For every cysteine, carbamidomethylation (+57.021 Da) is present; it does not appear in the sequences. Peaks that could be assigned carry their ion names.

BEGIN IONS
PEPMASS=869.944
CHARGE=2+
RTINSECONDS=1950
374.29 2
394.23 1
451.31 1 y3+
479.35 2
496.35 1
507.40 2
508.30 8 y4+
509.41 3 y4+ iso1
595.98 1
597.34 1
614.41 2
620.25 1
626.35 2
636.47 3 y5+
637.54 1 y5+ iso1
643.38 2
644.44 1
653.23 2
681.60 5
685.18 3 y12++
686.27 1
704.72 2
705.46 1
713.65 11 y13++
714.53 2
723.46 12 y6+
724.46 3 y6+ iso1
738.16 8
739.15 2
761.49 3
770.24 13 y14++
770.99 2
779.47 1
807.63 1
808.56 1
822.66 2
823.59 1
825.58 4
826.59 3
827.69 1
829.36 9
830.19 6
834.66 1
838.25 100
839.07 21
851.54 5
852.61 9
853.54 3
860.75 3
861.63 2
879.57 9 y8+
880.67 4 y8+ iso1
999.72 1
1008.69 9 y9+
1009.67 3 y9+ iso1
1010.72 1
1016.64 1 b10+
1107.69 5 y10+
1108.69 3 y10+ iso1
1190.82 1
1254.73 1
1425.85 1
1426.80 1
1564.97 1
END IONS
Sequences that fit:
1. SLLGNM[Oxidation]VEGVSKGFER - 99%
PTMs: oxidation on M6 | Matched intensity: 29% | Backbone bonds with an ion: 10 of 15 | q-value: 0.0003 | Source protein: Large ribosomal subunit protein uL6 (rplF, P46898) | Protein positions: 71-86 | Taxon: Bacillus subtilis | Order not shown by the fragments: S1-L2, N5-M6, G9-V10, F14-R16

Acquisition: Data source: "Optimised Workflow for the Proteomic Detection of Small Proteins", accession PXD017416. Organism(s): Bacillus subtilis subsp. subtilis str. 168. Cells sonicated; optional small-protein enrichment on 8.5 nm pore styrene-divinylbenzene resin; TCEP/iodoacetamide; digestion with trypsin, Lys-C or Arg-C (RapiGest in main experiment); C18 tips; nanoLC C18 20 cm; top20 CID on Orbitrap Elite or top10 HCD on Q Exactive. Recorded for this sample: strain: 168 trp+; material: cells (intracellular proteins); extract: Arg-C digest; method: LTQ Orbitrap Elite, CID. Protease for the digest: trypsin. Fragment ions were generated by CID. Fragments were measured at unit resolution, so match them within 0.5 m/z.